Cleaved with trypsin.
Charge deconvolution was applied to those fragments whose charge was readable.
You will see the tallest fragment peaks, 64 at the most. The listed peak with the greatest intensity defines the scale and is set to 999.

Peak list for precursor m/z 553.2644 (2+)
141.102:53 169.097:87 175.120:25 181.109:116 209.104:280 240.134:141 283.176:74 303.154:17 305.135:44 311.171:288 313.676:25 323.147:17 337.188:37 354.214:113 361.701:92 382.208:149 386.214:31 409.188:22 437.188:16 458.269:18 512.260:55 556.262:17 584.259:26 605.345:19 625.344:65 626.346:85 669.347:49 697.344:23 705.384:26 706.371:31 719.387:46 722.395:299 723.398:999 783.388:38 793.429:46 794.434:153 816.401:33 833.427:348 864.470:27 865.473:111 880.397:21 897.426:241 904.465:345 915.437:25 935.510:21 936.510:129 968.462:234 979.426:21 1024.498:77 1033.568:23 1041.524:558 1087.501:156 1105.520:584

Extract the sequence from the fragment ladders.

Precursor m/z 553.2644, charge 2+, neutral mass 1104.514 Da.

y series (read from the C-terminus; start 19.018, water plus a proton):
y1 175.120: +156.102 = R
y3 409.188: +234.068 = maybe M(+15.99) + S; order not shown
y5 669.347: +260.159 = maybe F + L/I; order not shown
y6 783.388: +114.041 = N
y7 897.426: +114.038 = N
y8 968.462: +71.036 = A
From the final y ion to the full peptide (MH+): 137.06 = H

b ladder, read from the N-terminal end, beginning with a proton (1.007):
b2 209.104: +208.097 = maybe A + H; order not shown
b3 323.147: +114.043 = N
b4 437.188: +114.041 = N
b5 584.259: +147.071 = F
b6 697.344: +113.085 = L/I
From the final b ion to the whole peptide (MH+ minus water): 390.17 = an unassigned stretch

Together the steps give HANNFL(234.068 Da)R, with each open stretch written as its mass. L = Leu or Ile.

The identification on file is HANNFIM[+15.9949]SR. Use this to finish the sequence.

The gap of 234.068 is M[+15.9949]S, calculated 234.067.
Total: 1104.513 Da calculated, 1104.514 Da from the precursor.

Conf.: 0.99
Fragment matches: 175.120 y1, 409.188 y3, 669.347 y5, 783.388 y6, 897.426 y7, 968.462 y8, 209.104 b2, 323.147 b3, 437.188 b4, 584.259 b5, 697.344 b6, 605.345 y5-64, 719.387 y6-64, 833.427 y7-64, 880.397 y7-17, 904.465 y8-64, 305.135 b3-18, 181.109 a2, 556.262 a5, 1105.520 precursor